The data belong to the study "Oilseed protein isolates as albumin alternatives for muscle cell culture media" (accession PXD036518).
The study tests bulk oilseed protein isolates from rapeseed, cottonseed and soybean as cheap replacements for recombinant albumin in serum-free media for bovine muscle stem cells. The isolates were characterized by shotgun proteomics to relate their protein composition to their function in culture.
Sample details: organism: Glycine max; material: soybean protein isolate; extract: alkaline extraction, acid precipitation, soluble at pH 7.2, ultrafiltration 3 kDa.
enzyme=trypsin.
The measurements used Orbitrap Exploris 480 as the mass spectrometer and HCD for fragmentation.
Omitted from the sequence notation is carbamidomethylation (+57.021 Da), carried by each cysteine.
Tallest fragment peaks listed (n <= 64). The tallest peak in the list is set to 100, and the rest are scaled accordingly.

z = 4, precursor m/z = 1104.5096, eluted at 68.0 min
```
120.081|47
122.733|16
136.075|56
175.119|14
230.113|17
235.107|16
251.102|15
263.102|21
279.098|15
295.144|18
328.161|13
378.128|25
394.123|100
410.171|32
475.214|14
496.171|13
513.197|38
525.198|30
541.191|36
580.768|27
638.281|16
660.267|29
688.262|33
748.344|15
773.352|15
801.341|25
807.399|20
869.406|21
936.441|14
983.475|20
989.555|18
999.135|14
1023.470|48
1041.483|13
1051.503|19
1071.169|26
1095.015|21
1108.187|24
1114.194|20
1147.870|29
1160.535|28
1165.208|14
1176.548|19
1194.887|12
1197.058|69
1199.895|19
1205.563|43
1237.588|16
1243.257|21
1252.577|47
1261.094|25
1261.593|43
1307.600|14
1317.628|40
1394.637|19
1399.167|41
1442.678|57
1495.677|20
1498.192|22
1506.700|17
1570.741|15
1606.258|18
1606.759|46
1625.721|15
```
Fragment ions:
175.119  y1 +R
807.399  y6
936.441  y7 +E
1023.470  y8 +S
1160.535  y9 +H
580.768  y9^2
1307.600  y10 +F
1394.637  y11 +S
1495.677  y12 +T
748.344  y12^2
869.406  y14^2 +LE
1051.503  y17^2 +HNI
1095.015  y18^2 +S
1197.058  y20^2 +GF
1261.094  y21^2 +Q
1317.628  y22^2 +L
1399.167  y23^2 +Y
1442.678  y24^2 +S
1506.700  y25^2 +Q
1570.741  y26^2 +Q
1606.258  y27^2 +A
1071.169  y27^3
1176.548  y30^3 +STQ
1205.563  y31^3 +S
1243.257  y32^3 +L
279.098  b2 +YD
394.123  b3 +D
541.191  b4 +F
688.262  b5 +F
801.341  b6 +L
1252.577  b32^3
1498.192  y25-17^2
251.102  a2
513.197  a4
660.267  a5
773.352  a6
230.113  TQ internal
235.107  FS internal
263.102  DF internal
295.144  FF internal
328.161  QAQ internal
378.128  DDF internal
410.171  DFF internal
525.198  DDFF internal
120.081  F immonium
136.075  Y immonium
1261.593  y21^2 iso1
1606.759  y27^2 iso1
Leading candidate: YDDFFLSSTQAQQSYLQGFSHNILETSFHSEFEEINR
Probability: 99%
PTMs: none | Chemical formula: C198H280N50O66 | Mass error: +0.0 ppm | Explained intensity: 84% | Backbone bonds with an ion: 26 of 36 | Residues the ladder does not order: Y1-D2, S8-Q10, G18-F19, H21-I23, L24-E25, E33-N36